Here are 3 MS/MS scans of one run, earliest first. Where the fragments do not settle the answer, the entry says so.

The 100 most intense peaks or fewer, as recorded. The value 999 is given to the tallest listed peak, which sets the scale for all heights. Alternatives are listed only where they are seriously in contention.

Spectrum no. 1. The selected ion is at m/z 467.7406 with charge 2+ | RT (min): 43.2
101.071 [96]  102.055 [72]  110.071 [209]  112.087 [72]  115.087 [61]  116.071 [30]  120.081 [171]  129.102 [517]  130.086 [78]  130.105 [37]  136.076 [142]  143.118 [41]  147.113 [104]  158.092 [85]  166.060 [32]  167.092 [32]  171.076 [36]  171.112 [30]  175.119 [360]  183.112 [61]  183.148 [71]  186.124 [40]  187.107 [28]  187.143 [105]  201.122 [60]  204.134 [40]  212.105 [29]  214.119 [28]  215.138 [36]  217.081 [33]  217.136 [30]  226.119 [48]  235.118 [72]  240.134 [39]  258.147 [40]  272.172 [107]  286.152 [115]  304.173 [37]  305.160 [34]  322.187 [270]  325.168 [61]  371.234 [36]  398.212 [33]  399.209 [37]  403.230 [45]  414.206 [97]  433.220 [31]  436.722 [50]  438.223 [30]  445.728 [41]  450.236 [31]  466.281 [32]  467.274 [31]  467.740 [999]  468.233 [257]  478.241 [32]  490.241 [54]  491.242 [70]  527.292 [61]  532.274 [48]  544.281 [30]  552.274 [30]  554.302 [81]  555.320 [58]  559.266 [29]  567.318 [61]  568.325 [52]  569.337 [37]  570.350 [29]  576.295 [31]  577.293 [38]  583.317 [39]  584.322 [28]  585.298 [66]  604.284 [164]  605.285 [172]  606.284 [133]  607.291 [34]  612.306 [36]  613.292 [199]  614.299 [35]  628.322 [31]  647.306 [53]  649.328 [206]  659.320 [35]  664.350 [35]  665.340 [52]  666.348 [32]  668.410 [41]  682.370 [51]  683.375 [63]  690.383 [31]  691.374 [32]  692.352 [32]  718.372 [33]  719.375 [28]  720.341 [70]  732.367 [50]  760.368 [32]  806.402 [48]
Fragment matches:
102.06 → a1
112.09 → immonium R-NH3
120.08 → immonium F
158.09 → y1-NH3
175.12 → y1
286.15 → b2
305.16 → y2-NH3
322.19 → y2
325.17 → y5 2+
433.22 → y3-H2O
467.74 → precursor 2+
552.27 → y4
585.30 → a5
613.29 → b5
614.30 → b5 isotope
649.33 → y5
732.37 → a6
760.37 → b6
What it could be:
  (fo)-TRPTEFR [more likely than not, 75%]
  T(fo)RPTEFR [less likely, 10%]

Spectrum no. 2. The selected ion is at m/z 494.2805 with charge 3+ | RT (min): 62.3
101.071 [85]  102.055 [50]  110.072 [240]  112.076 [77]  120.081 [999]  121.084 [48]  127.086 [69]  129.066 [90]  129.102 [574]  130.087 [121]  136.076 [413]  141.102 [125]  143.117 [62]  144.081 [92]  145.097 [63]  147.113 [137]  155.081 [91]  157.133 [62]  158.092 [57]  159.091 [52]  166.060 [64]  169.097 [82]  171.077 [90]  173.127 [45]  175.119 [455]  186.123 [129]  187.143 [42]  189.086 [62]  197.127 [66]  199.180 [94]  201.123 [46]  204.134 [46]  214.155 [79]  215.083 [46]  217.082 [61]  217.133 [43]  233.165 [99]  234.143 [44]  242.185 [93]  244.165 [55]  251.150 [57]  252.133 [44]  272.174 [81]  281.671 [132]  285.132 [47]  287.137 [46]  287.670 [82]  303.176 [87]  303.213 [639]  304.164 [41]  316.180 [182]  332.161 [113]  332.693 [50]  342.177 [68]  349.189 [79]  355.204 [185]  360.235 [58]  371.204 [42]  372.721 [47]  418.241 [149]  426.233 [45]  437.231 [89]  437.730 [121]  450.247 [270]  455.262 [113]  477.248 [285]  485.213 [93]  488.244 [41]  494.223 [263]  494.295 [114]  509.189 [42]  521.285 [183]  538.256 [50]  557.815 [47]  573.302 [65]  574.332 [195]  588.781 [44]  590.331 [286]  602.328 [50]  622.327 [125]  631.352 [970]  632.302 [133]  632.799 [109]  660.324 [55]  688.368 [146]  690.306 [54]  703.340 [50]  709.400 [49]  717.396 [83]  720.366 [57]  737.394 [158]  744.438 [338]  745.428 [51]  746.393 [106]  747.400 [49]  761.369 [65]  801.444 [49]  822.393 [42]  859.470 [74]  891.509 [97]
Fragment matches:
101.07 → immonium Q
120.08 → immonium F
121.08 → immonium F isotope
136.08 → immonium Y
158.09 → y1-NH3
175.12 → y1
287.67 → y5 2+
303.21 → y2
316.18 → y6 2+
332.16 → b2-NH3
349.19 → b2
372.72 → y7 2+
418.24 → y3
477.25 → b3
573.30 → b4-NH3
574.33 → y5
590.33 → b4
631.35 → y6
709.40 → a5
720.37 → b5-NH3
737.39 → b5
744.44 → y7
891.51 → y8
What it could be:
  (cam)-YKQIFLGGVDKR [about even, 55%]
  YK(cam)QIFLGGVDKR [less likely, 20%]

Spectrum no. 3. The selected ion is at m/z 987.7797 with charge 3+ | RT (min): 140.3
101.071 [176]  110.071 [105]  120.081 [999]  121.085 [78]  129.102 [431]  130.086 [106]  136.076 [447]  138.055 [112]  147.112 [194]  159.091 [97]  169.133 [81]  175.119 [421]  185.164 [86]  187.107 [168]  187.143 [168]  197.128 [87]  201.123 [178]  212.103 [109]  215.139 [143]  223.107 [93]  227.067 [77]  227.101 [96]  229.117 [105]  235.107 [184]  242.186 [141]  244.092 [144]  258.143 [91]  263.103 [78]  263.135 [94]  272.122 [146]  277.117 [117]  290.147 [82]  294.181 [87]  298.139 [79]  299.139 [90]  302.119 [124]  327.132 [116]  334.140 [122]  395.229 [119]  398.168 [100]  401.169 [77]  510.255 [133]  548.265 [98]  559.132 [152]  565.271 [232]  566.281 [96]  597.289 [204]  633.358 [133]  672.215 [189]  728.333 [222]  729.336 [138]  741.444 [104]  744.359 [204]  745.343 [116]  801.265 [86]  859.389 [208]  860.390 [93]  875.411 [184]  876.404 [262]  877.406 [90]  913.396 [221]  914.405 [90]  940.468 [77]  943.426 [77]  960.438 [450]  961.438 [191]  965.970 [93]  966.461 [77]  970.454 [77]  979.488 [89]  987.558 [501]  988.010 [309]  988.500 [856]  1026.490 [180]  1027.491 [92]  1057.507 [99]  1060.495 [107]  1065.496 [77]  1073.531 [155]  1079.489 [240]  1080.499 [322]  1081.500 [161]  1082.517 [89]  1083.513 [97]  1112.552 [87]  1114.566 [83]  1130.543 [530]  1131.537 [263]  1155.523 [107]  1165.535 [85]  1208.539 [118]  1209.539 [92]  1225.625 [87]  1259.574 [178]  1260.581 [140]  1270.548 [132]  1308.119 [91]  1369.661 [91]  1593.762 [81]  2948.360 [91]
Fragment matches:
120.08 → immonium F
121.09 → immonium F isotope
129.10 → y1-H2O
130.09 → y1-NH3
136.08 → immonium Y
147.11 → y1
169.13 → b3-H2O 2+
242.19 → b2
290.15 → y5-H2O 2+
294.18 → y2
334.14 → ADF internal
395.23 → y3
401.17 → DVAD internal
510.26 → y4
559.13 → YDC(triox)E internal
597.29 → y5
633.36 → b5
744.36 → y6
859.39 → y7
860.39 → y7 isotope
913.40 → b7
914.41 → b7 isotope
960.44 → y8
961.44 → y8 isotope
1026.49 → b8
1027.49 → b8 isotope
1080.50 → y19-H2O 2+
1130.54 → y10
1131.54 → y10 isotope
1155.52 → b9
1259.57 → y11
1260.58 → y11 isotope
1270.55 → b10
What it could be:
  LKIYDC(triox)ELEDVADFEGLTDFSDTFK [highly likely, 85%]

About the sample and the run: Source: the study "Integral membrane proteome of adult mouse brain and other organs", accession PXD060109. Sample source (organism): Mus musculus. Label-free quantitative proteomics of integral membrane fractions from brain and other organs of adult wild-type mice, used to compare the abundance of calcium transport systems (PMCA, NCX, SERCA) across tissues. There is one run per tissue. Membrane preparations extracted with 100 mM Na2CO3 pH 11, pellets solubilized in ComplexioLyte91, short SDS-PAGE, in-gel tryptic digestion; nanoLC C18 reversed-phase, LTQ Orbitrap XL (also Q Exactive HF-X), label-free quantification. The sample: genotype: wild type; material: bladder; extract: integral membrane fraction (carbonate-extracted); time: adult. Peptides were generated by digestion with trypsin.